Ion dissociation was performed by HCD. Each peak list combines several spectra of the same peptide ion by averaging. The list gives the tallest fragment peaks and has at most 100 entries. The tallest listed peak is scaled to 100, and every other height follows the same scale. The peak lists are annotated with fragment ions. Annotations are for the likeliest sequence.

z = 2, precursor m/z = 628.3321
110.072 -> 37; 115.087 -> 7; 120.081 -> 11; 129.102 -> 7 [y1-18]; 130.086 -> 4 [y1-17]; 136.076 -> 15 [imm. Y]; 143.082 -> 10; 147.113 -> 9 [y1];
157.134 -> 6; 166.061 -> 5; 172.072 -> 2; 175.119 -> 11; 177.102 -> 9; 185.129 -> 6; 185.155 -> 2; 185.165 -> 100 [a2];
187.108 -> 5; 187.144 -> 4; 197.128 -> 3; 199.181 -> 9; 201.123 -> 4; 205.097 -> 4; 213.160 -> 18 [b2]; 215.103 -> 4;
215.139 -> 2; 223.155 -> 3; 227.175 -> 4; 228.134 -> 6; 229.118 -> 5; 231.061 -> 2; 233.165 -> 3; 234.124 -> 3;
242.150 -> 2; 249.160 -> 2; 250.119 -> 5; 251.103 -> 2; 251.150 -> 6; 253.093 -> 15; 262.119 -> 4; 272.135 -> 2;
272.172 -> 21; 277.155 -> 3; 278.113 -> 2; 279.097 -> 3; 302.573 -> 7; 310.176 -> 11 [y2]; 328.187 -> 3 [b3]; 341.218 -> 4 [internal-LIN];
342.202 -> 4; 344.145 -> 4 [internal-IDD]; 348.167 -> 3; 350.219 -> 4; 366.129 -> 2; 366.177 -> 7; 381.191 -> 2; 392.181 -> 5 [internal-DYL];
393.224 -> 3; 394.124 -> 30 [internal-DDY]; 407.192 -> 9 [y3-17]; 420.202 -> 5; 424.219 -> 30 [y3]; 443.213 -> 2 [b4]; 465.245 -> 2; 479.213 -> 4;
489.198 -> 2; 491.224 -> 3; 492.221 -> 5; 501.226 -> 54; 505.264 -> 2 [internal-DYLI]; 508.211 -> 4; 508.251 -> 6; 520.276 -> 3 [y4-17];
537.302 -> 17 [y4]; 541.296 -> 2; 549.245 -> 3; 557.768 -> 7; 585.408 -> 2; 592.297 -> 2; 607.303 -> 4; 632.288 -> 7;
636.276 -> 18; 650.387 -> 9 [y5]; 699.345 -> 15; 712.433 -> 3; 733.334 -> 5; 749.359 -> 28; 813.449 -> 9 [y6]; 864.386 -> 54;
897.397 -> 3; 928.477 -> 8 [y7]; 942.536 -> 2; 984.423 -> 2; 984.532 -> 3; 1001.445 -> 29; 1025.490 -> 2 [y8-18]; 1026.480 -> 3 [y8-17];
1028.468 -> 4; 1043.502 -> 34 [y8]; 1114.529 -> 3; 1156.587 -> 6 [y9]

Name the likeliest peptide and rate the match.
VIDDYLINYK
How sure: high

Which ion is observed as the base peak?
The identity of the m/z 185.165 peak is a2: the first 2 residues (VI), charge 1+, minus CO.

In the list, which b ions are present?
b2, b3 and b4.